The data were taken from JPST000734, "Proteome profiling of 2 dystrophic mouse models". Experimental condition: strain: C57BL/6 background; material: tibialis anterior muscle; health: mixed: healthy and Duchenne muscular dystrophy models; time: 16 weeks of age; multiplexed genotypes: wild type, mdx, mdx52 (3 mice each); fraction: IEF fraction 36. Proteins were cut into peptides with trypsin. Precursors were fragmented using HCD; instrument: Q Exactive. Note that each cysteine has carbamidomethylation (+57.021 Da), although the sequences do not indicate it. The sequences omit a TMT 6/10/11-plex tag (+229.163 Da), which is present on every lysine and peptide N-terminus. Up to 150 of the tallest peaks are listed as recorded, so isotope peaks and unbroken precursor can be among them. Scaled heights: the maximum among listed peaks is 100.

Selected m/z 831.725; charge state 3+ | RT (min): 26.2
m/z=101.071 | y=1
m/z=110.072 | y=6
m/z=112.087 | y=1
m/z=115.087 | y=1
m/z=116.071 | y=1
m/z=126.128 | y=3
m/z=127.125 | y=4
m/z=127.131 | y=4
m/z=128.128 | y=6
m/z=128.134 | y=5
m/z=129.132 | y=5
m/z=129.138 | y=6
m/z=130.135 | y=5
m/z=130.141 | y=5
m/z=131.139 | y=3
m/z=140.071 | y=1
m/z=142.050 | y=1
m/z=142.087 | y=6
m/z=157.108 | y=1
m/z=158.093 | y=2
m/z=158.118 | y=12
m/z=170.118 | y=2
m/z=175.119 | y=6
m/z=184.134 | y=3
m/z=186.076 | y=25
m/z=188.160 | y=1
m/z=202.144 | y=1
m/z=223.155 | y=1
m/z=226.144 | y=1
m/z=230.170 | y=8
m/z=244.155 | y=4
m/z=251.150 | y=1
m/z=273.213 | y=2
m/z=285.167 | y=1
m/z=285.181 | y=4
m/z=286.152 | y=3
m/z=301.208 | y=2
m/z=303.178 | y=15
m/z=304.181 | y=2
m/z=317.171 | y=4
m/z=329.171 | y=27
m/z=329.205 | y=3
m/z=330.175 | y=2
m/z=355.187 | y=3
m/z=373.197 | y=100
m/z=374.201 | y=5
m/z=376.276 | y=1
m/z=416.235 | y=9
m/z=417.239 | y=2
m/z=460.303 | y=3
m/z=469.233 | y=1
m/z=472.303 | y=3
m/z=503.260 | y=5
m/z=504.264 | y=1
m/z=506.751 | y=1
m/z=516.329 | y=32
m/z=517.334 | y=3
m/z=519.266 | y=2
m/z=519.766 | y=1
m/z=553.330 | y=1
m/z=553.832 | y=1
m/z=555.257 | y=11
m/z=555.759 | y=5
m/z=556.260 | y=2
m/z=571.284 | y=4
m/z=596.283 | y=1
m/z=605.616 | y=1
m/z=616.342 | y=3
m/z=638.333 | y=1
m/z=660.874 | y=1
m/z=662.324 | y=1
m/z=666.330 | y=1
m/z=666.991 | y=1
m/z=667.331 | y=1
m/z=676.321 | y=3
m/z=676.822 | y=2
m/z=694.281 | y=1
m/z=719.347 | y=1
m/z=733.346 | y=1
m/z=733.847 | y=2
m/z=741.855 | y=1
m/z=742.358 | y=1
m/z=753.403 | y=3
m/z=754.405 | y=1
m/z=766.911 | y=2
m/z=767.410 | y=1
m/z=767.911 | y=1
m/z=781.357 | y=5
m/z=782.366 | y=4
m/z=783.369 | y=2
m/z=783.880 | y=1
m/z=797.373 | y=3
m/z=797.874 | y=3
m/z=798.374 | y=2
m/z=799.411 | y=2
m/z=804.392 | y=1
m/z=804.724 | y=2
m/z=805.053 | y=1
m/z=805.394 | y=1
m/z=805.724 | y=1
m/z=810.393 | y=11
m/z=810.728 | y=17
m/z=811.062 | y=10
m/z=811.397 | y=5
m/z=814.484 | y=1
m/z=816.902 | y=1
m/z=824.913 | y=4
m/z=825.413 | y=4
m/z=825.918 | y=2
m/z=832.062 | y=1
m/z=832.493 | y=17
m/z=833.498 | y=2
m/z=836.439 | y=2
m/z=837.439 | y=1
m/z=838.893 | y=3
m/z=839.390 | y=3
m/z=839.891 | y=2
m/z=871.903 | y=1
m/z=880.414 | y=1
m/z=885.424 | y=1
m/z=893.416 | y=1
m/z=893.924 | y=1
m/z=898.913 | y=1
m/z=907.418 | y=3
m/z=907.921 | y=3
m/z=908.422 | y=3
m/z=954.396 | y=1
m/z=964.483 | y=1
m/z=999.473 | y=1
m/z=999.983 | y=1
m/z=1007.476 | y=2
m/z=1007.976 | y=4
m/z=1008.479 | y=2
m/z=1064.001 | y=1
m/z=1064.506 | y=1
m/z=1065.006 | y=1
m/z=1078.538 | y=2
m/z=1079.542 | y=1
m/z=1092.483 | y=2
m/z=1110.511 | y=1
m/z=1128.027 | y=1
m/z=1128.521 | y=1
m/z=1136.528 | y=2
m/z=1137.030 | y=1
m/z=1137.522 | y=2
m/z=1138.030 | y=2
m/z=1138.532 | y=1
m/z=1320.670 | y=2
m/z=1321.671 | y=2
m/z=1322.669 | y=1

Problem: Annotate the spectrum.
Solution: immonium Q 101.07, immonium H 110.07, immonium R-NH3 112.09, reporter 126.13, reporter 127.13, reporter 127.13, reporter 128.13, reporter 128.13, reporter 129.13, reporter 129.14, reporter 130.14, reporter 130.14, reporter 131.14, y1-H2O 157.11, y1-NH3 158.09, y1 175.12, intact tag 230.17, a1 273.21, y2-H2O 285.17, y2-NH3 286.15, b1 301.21, y2 303.18, y2 isotope 304.18, b2 416.24, b2 isotope 417.24, b6^2+ 469.23, b8^2+ 555.26, b8^2+ isotope 555.76, b8^2+ 2nd isotope 556.26, y5 616.34, a4 638.33, b4 666.33, b10^2+ 676.32, b10^2+ isotope 676.82, b11^2+ 733.35, b11^2+ isotope 733.85, y6 753.40, y6 isotope 754.41, b5 781.36, b5 isotope 782.37, b5 2nd isotope 783.37, b12^2+ 797.37, b12^2+ isotope 797.87, b12^2+ 2nd isotope 798.37, precursor-CH4SO^3+ 810.39, precursor-CH4SO^3+ isotope 810.73, precursor-CH4SO^3+ 2nd isotope 811.06, precursor-CH4SO^3+ 3rd isotope 811.40, y7-CH4SO 836.44, y7-CH4SO isotope 837.44, y9-CH4SO 1078.54, y9-CH4SO isotope 1079.54, b8-NH3 1092.48, y11-CH4SO 1320.67, y11-CH4SO isotope 1321.67, y11-CH4SO 2nd isotope 1322.67

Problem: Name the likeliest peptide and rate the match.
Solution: ADSYDRGDLENQM(+15.99)HIAEQR
Confidence in the match: high, 99%
Could also be: -

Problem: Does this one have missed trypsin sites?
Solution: 1, namely after R6.

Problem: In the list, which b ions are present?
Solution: b1, b2, b4, b5, b6, b8, b10, b11 and b12.

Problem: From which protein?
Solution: E3 ubiquitin-protein ligase ARIH2 (Arih2, Q9Z1K6), residues 463 to 481.

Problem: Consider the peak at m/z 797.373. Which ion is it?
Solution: The ion b12^2+ gives the peak at m/z 797.373; it corresponds to the first 12 residues (ADSYDRGDLENQ), charge 2+.